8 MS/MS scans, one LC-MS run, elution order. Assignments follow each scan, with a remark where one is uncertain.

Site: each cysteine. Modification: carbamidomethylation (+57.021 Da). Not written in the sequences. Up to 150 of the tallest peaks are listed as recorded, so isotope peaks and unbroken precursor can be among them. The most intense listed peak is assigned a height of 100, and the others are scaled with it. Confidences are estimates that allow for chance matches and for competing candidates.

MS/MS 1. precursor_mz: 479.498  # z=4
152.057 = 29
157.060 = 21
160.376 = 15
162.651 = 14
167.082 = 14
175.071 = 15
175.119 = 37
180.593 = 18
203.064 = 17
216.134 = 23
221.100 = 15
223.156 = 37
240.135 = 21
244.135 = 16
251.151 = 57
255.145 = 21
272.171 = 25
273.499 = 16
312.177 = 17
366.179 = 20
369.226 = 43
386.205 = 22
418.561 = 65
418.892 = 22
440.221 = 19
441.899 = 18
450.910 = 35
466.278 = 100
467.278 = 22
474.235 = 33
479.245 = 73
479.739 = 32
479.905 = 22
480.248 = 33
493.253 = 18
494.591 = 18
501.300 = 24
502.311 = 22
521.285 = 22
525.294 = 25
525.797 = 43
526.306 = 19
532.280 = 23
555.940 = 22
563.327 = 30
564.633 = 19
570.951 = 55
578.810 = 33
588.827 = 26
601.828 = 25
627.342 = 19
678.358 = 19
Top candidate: YRTEKPSKS[Phospho]PPPPPPR as its M+1 isotope
Certainty: more likely than not, 75%
Competing matches: YRTEKPS[Phospho]KSPPPPPPR as its M+1 isotope, less likely, 20%
Measured neutral mass: 1913.963 Da (M+1 peak)
Ion assignments (best match):
ion	m/z
y1	175.119
y2-NH3	255.145
y2	272.171
y3	369.226
y4	466.278
y4 isotope	467.278
precursor 4+	479.245
y14 3+	532.280
y5	563.327
b10-H3PO4 2+	578.810
b11-H3PO4 2+	627.342
b5	678.358

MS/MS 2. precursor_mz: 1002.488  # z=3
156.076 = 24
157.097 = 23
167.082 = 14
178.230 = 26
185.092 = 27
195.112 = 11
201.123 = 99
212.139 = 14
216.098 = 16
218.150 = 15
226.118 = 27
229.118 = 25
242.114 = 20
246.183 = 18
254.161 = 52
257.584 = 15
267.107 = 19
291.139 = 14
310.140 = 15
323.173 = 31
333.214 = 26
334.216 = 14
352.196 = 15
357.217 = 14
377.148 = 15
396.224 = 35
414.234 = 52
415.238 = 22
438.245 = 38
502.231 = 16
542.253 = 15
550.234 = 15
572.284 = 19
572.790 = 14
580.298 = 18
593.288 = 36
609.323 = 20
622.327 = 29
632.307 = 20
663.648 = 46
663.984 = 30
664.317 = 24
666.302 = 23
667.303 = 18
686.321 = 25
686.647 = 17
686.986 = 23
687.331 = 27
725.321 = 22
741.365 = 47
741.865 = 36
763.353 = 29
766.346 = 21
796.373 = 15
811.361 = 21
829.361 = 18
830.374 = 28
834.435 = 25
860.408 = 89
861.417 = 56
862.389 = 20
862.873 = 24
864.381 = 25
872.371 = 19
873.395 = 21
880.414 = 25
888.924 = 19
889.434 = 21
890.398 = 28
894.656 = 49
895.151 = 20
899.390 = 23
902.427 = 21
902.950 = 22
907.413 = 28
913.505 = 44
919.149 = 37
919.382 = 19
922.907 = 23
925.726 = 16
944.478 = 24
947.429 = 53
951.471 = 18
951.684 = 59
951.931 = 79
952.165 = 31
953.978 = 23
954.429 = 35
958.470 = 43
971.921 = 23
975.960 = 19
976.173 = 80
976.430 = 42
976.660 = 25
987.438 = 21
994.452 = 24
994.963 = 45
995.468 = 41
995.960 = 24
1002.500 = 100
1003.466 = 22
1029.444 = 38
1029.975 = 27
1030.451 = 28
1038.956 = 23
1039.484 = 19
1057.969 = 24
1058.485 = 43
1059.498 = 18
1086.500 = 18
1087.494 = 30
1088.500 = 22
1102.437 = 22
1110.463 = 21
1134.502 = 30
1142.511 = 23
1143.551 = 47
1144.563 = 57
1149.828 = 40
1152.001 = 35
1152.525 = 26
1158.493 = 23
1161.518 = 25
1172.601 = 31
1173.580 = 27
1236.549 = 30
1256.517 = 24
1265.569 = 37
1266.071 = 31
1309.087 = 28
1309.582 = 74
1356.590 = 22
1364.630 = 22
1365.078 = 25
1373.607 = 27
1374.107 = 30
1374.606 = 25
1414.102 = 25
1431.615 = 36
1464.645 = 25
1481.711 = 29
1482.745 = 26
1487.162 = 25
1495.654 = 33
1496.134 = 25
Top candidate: RPTT[Phospho]PAPTPTTPPQPPDPSKPPPGPMQH as its M+1 isotope
Certainty: about even, 40%
Competing matches: RPTTPAPT[Phospho]PTTPPQPPDPSKPPPGPMQH as its M+1 isotope, less likely, 15%; RPT[Phospho]TPAPTPTTPPQPPDPSKPPPGPMQH as its M+1 isotope, less likely, 10%
Measured neutral mass: 3004.442 Da (M+1 peak)
Ion assignments (best match):
ion	m/z
y1	156.076
b2	254.161
y2-NH3	267.107
b7-H3PO4 2+	352.196
b4-H3PO4	438.245
b10-NH3 2+	542.253
y6	666.302
y6 isotope	667.303
y14 2+	741.365
y14 2+ isotope	741.865
y7	763.353
y8	860.408
y8 isotope	861.417
y11	1172.601
y14	1481.711

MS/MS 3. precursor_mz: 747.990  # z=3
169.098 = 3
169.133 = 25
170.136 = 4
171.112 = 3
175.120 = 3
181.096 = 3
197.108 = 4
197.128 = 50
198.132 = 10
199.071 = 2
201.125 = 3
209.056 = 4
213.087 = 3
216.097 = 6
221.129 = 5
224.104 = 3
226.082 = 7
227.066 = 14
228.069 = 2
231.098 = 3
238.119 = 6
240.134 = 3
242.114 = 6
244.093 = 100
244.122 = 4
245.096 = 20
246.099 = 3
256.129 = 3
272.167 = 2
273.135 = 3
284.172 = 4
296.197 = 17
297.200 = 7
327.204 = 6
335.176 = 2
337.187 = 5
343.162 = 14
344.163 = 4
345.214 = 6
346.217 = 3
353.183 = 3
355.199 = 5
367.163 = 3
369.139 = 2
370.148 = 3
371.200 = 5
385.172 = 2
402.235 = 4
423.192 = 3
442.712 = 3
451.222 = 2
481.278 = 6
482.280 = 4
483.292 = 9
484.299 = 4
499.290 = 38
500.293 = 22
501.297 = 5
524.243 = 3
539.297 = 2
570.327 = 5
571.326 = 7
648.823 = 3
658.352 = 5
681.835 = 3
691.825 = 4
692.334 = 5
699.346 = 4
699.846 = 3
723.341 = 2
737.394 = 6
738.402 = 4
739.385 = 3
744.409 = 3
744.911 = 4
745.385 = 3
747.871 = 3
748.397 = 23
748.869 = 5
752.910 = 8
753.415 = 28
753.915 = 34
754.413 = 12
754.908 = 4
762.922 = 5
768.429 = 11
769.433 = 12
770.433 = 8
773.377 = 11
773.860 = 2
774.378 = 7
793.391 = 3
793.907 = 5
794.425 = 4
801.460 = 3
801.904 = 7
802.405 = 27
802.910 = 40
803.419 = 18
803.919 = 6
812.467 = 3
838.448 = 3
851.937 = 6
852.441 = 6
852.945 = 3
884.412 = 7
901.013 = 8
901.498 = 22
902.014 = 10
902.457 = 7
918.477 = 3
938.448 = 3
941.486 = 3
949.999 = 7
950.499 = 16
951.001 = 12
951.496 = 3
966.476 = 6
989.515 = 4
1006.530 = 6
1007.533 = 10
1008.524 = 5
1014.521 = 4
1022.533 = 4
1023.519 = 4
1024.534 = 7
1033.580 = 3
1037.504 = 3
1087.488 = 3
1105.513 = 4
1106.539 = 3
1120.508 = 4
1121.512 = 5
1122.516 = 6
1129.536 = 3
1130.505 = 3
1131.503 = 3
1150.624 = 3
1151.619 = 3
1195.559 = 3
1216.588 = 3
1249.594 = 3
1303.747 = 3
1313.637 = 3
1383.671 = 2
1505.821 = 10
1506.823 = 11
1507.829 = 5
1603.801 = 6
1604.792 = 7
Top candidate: GPTEVDYS[Phospho]PSDIQDSSLSHK
Certainty: highly likely, 85%
Competing matches: none found
Elemental formula: C91H141N24O40P
Measured neutral mass: 2240.948 Da
Specificity: one end was not made by the enzyme
Ion assignments:
ion	m/z
b3-H2O	238.119
b3	256.129
y2	284.172
b4-H2O	367.163
y3	371.200
b4	385.172
y8-NH3 2+	442.712
y8 2+	451.222
y5	571.326
y6	658.352
y13-H3PO4 2+	691.825
y7	773.377
y7 isotope	774.378
y8-NH3	884.412
y9	1014.521
y10	1129.536
y11	1216.588
y12	1313.637

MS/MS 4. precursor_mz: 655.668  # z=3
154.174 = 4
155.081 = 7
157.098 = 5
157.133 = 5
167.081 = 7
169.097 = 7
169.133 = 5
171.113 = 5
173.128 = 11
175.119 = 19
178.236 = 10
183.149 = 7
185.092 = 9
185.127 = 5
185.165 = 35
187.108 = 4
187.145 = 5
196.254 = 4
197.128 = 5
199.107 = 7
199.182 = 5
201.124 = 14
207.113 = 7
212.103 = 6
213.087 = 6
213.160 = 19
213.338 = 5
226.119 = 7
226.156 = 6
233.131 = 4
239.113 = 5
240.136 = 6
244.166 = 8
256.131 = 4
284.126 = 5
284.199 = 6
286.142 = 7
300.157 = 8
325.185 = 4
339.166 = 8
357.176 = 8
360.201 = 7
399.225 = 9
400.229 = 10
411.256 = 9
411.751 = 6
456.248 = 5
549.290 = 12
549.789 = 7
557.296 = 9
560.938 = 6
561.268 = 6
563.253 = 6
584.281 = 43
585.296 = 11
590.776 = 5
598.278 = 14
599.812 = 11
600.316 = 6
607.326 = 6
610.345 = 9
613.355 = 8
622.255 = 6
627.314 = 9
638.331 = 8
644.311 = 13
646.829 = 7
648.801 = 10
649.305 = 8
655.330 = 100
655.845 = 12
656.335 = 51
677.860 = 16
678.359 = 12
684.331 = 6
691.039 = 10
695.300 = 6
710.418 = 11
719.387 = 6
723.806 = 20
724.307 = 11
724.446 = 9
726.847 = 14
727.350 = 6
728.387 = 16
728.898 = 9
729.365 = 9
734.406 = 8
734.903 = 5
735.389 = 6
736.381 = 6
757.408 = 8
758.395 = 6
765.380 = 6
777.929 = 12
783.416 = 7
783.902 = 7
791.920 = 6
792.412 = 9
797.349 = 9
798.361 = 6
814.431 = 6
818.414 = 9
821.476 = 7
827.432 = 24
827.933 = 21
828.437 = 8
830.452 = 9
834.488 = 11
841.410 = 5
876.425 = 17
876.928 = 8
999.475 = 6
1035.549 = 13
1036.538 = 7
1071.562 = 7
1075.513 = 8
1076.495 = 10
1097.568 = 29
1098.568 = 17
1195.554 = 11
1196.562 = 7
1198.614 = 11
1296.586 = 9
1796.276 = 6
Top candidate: VLADLGVTPDKIT[Phospho]NSGQR as its M+1 isotope
Certainty: highly likely, 90%
Competing matches: VLADLGVTPDKITNS[Phospho]GQR as its M+1 isotope, less likely, 10%
Elemental formula: C80H139N24O31P
Measured neutral mass: 1963.982 Da (M+1 peak)
Ion assignments (best match):
ion	m/z
y1	175.119
a2	185.165
b2	213.160
b3	284.199
internal DLG	286.142
internal LAD	300.157
internal ADLG	357.176
y3	360.201
b4	399.225
y10-H3PO4 2+	549.290
y10-H3PO4 2+ isotope	549.789
y15 3+	560.938
y5	561.268
y10 2+	598.278
y11-H3PO4 2+	599.812
y11-H3PO4 2+ isotope	600.316
y6-H3PO4	644.311
y11 2+	648.801
y11 2+ isotope	649.305
precursor 3+	655.330
y13-H3PO4 2+	677.860
y13-H3PO4 2+ isotope	678.359
y13 2+	726.847
y13 2+ isotope	727.350
y14-H3PO4 2+	734.406
y14-H3PO4 2+ isotope	734.903
y7-H3PO4	757.408
y15-H3PO4 2+	791.920
y16-H3PO4 2+	827.432
y16-H3PO4 2+ isotope	827.933
y16-H3PO4 2+ 2nd isotope	828.437
y16 2+	876.425
y16 2+ isotope	876.928
y10-H3PO4	1097.568
y10-H3PO4 isotope	1098.568
y10	1195.554
y10 isotope	1196.562
y11-H3PO4	1198.614
y11	1296.586

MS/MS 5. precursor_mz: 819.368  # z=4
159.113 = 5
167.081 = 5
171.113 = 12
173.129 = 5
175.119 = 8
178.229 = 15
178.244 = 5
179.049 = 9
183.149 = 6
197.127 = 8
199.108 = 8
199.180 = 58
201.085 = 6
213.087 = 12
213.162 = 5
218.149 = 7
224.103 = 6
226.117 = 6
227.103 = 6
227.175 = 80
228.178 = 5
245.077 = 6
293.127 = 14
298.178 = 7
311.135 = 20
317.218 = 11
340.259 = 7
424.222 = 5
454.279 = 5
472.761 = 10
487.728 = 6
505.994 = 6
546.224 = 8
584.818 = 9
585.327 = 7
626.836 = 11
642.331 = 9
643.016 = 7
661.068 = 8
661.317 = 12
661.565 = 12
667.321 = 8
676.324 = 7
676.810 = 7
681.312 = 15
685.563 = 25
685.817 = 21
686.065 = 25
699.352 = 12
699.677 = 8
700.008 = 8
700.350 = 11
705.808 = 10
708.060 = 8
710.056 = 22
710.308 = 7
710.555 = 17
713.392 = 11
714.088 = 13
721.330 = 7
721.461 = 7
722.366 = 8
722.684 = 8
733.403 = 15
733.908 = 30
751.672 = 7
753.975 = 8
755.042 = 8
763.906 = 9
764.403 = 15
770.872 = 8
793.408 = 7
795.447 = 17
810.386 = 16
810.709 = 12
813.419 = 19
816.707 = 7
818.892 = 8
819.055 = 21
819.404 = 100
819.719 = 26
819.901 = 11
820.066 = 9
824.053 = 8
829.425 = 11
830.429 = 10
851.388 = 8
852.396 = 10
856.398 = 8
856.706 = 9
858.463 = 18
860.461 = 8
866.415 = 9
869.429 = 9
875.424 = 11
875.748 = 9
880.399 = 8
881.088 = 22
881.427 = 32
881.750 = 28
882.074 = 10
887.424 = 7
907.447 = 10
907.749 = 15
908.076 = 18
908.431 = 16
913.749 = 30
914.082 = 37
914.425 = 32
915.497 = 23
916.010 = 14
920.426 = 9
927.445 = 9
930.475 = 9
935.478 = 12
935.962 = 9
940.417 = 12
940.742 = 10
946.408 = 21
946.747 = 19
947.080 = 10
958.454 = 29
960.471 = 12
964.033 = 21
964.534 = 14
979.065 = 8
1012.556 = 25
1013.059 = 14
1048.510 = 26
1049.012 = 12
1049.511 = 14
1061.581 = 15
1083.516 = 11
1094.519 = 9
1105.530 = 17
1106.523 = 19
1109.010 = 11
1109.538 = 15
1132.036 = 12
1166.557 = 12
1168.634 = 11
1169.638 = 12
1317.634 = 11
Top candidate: LLLPGS[Phospho]S[Phospho]PSS[Phospho]PEDEVKDREGEVTASHGLK
Certainty: less likely, 35%
Competing matches: LLLPGSS[Phospho]PS[Phospho]S[Phospho]PEDEVKDREGEVTASHGLK, less likely, 20%; LLLPGS[Phospho]S[Phospho]PS[Phospho]SPEDEVKDREGEVTASHGLK, less likely, 5%; LLLPGS[Phospho]SPS[Phospho]S[Phospho]PEDEVKDREGEVTASHGLK, less likely, 5%
Measured neutral mass: 3273.443 Da
Ion assignments (best match):
ion	m/z
y3 2+	159.113
a2	199.180
b2	227.175
b2 isotope	228.178
y3	317.218
b3	340.259
y4	454.279
y12 2+	642.331
y19 3+	699.352
y7	713.392
y14 2+	763.906
y14 2+ isotope	764.403
y8-NH3	795.447
y15 2+	813.419
y16-NH3 2+	869.429
y17 2+	935.478
y26 3+	979.065
y19 2+	1048.510
y19 2+ isotope	1049.012
y19 2+ 2nd isotope	1049.511
y11-H2O	1109.538
y20 2+	1132.036

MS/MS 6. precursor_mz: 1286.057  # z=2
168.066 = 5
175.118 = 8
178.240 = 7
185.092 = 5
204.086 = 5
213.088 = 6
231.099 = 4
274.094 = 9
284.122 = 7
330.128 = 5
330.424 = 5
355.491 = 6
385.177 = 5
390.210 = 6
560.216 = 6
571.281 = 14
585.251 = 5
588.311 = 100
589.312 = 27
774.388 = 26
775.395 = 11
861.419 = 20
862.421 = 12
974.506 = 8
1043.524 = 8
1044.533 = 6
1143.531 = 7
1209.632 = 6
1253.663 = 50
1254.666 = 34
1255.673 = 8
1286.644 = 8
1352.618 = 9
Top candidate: ATETAEEEDDQPLS[Phospho]LSWPTNTR as its M+1 isotope
Certainty: highly likely, 90%
Competing matches: none found
Elemental formula: C104H161N28O46P
Measured neutral mass: 2570.099 Da (M+1 peak)
Ion assignments:
ion	m/z
y1	175.118
internal TE-H2O	213.088
internal TE	231.099
b3-H2O	284.122
internal AEE	330.128
y3	390.210
y5-NH3	571.281
b6-H2O	585.251
y5	588.311
y5 isotope	589.312
y6	774.388
y6 isotope	775.395
y7	861.419
y7 isotope	862.421
y8	974.506
y9-H3PO4	1043.524
y9-H3PO4 isotope	1044.533
y11-H3PO4	1253.663
y11-H3PO4 isotope	1254.666
y11-H3PO4 2nd isotope	1255.673

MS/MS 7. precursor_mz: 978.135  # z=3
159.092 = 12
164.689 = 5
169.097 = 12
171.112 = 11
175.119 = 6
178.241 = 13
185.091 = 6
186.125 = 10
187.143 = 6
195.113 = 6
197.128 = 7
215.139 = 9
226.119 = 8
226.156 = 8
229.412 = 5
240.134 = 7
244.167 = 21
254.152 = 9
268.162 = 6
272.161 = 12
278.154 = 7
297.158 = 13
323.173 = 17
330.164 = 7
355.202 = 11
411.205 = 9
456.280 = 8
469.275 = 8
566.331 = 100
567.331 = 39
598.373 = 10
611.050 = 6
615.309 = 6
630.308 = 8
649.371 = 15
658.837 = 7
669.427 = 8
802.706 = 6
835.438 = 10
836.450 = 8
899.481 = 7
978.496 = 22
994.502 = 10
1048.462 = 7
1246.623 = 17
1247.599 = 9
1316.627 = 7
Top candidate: VATLAEGKEWSLESSPAQNWT[Phospho]PPQPK as its M+1 isotope
Certainty: more likely than not, 80%
Competing matches: none found
Measured neutral mass: 2931.383 Da (M+1 peak)
Ion assignments:
ion	m/z
imm(W)	159.092
internal PA	169.097
b2	171.112
internal SP	185.091
internal GK	186.125
internal TL-CO	187.143
internal PP	195.113
internal TL-H2O	197.128
internal TL	215.139
internal PQ	226.119
y2-H2O	226.156
y2	244.167
b3-H2O	254.152
b3	272.161
internal PPQ	323.173
internal SLE	330.164
y3-NH3	355.202
b5	456.280
y4	469.275
y5	566.331
y5 isotope	567.331
y6-H3PO4	649.371
y7-H3PO4	835.438
b9	899.481

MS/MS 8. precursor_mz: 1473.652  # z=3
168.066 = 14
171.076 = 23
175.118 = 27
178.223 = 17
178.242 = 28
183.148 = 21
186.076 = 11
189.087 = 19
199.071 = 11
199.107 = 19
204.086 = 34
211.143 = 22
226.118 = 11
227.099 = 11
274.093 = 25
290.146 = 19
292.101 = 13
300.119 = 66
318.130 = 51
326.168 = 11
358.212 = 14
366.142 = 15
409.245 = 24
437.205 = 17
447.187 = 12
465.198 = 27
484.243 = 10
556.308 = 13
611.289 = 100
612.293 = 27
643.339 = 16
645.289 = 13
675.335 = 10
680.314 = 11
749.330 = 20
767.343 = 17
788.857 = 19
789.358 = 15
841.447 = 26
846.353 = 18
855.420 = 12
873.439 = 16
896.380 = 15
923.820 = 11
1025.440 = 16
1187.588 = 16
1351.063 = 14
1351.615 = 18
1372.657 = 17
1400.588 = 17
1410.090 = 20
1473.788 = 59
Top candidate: TSEFPTPLFSGPLEPVACGSVISEGS[Phospho]PLTEQEESS[Phospho]PSHDR as its M+1 isotope
Certainty: less likely, 25%
Competing matches: TSEFPTPLFS[Phospho]GPLEPVACGSVISEGSPLTEQEESS[Phospho]PSHDR as its M+1 isotope, less likely, 20%; TSEFPT[Phospho]PLFSGPLEPVACGSVISEGSPLTEQEESS[Phospho]PSHDR as its M+1 isotope, less likely, 20%; TSEFPTPLFSGPLEPVACGSVIS[Phospho]EGSPLTEQEESS[Phospho]PSHDR as its M+1 isotope, less likely, 10%
Measured neutral mass: 4417.934 Da (M+1 peak)
Ion assignments (best match):
ion	m/z
b2-H2O	171.076
y1	175.118
internal PL-CO	183.148
b2	189.087
internal PT	199.107
internal PL	211.143
y2	290.146
b3-H2O	300.119
b3	318.130
internal EPV	326.168
internal PLF	358.212
internal PTPL	409.245
a4	437.205
b4-H2O	447.187
b4	465.198
y5	611.289
y5 isotope	612.293
b6-H2O	645.289
y6-H3PO4	680.314
y7-H3PO4	767.343
y14 2+	846.353
b8-H2O	855.420
b8	873.439
y8-H3PO4	896.380

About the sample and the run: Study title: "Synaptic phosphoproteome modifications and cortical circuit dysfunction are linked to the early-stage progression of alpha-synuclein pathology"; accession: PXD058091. organism=Mus musculus. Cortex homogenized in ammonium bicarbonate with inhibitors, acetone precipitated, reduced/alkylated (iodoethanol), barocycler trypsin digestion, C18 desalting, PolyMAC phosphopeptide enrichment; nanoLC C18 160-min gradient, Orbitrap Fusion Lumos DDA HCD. Conditions of this sample: strain: C57; material: sensorimotor cortex homogenate; treatment: alpha-synuclein preformed fibrils; time: 3 months post-injection; extract: phosphopeptide enrichment (PolyMAC). Protein digestion was performed with trypsin. Note that the data were acquired on Orbitrap Fusion Lumos with HCD fragmentation.